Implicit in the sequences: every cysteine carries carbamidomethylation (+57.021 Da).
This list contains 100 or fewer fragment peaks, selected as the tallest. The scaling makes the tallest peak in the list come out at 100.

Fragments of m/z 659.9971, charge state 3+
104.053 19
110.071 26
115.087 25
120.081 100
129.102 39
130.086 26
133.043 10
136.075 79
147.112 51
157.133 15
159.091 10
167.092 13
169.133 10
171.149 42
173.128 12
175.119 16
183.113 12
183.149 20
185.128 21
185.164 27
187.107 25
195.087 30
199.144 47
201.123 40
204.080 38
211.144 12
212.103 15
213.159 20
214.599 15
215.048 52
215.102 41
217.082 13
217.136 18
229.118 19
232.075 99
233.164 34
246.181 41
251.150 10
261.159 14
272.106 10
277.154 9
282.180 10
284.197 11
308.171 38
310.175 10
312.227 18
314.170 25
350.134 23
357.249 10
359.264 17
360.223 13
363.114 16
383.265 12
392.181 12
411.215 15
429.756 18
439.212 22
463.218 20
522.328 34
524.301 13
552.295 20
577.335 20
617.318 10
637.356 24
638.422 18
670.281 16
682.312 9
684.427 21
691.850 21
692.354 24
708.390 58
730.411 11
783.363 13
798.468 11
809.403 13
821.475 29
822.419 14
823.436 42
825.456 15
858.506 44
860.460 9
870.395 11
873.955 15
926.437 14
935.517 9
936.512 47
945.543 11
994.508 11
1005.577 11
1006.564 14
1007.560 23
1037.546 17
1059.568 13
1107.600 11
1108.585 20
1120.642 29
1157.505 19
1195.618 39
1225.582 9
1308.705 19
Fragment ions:
147.112	y1
246.181	y2
359.264	y3
522.328	y4
637.356	y5
708.390	y6
821.475	y7
1037.546	y9
1108.585	y10
1195.618	y11
1308.705	y12
873.955	y16++
232.075	b2
363.114	b3
670.281	b6
783.363	b7
392.181	b7++
870.395	b8
1157.505	b11
129.102	y1-H2O
130.086	y1-NH3
310.175	y5-H2O++
204.080	a2
308.171	IGH internal
350.134	ADY internal
439.212	MIGH internal
463.218	LADY internal
104.053	M immonium
110.071	H immonium
133.043	C(cam) immonium
136.075	Y immonium
Interpretation: ACMIGHLSATDLADYLVK
Chance of being right: 99%
Alternatives: n/a
Elemental formula: C86H140N22O27S2
Theoretical neutral mass: 1976.9700 Da
Mass error: -0.3 ppm
Cleavages seen: 13 of 17
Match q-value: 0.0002
Neutral mass: 1976.969 Da
Stretches of unproven order: A1-C2, I4-H6, T10-D11

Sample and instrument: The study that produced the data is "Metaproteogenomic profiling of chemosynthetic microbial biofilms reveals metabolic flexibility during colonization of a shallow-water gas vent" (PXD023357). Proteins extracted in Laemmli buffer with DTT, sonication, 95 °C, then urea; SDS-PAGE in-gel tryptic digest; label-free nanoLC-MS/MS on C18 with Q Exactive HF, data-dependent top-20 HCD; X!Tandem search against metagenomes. The protease used was trypsin.